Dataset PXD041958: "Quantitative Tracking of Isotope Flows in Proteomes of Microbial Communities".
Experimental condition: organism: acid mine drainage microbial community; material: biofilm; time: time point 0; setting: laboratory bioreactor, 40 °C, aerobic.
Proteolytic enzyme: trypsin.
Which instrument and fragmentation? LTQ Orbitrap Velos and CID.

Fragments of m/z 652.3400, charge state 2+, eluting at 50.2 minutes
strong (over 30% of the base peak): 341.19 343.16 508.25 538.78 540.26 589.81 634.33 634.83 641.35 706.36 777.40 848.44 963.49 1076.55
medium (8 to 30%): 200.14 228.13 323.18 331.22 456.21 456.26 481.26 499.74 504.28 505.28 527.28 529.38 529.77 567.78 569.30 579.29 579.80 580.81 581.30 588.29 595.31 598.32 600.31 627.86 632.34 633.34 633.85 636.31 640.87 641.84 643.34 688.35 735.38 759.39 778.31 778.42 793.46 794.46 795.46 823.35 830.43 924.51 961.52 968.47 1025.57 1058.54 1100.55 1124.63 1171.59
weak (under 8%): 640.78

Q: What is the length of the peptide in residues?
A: It contains 12 residues.

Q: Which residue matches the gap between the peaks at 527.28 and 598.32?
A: The gap equals 71.04 and corresponds to alanine (A), which has a residue mass of 71.04.

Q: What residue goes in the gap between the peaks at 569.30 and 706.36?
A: Peak-to-peak difference 137.06; matches histidine (H), residue mass 137.06.

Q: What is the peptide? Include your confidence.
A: NIDIAAHIDHGK (prob. 99%)

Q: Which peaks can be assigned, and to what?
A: y3 (341.19); y5 (569.30); y6 (706.36); y7 (777.40); y8 (848.44); y9 (961.52); y9^2 (481.26); y10 (1076.55); y10^2 (538.78); y11^2 (595.31); b2 (228.13); b3 (343.16); b5 (527.28); b6 (598.32); b7 (735.38); b9 (963.49); b10 (1100.55); b11^2 (579.29); y3-18 (323.18); y6-18 (688.35); y7-18 (759.39); y8-18 (830.43); y10-18 (1058.54); y10-18^2 (529.77); b6-17 (581.30); a2 (200.14); precursor-18^2 (643.34)

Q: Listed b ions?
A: b2, b3, b5, b6, b7, b9, b10 and b11.

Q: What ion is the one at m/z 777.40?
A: m/z 777.40 represents y7, namely the last 7 residues (AHIDHGK), charge 1+.

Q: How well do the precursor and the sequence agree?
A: Theoretical m/z 652.3413; mass error -2.0 ppm.

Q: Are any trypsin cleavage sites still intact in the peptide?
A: No site was missed.